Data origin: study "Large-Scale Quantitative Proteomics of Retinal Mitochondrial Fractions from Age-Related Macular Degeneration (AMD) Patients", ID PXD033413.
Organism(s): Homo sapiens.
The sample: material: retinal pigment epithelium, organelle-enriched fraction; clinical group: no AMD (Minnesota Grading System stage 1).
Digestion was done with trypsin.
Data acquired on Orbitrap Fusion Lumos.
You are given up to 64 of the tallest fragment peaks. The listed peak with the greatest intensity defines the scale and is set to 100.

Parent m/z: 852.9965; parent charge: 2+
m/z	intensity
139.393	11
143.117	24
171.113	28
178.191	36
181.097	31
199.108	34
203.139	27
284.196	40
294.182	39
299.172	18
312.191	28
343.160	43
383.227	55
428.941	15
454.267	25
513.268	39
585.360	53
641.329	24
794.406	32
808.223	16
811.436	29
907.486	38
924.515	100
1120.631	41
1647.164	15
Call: AVINDIANLPVPTIAAI
Confidence: 90%
Close rivals: none
Modifications: none
Calculated monoisotopic mass: 1703.9822 Da
Error: -2.2 ppm
Share of listed intensity explained: 86%
Bonds covered: 7 of 16
Protein: Methylglutaconyl-CoA hydratase, mitochondrial (AUH, Q13825)
Order not shown by the fragments: A1-V2, N4-D5, I6-N8, P10-V11, P12-A15, A16-I17
Assignments:
139.393	11	?
143.117	24	a2
171.113	28	b2
178.191	36	?
181.097	31	int PT-H2O
199.108	34	int PT
203.139	27	y2
284.196	40	b3
294.182	39	int PVP
299.172	18	int IAN
312.191	28	int PTI
343.160	43	int IND
383.227	55	int PTIA
428.941	15	?
454.267	25	int PTIAA
513.268	39	b5
585.360	53	y6
641.329	24	?
794.406	32	b8-NH3
808.223	16	?
811.436	29	b8
907.486	38	b9-NH3
924.515	100	b9
1120.631	41	b11
1647.164	15	?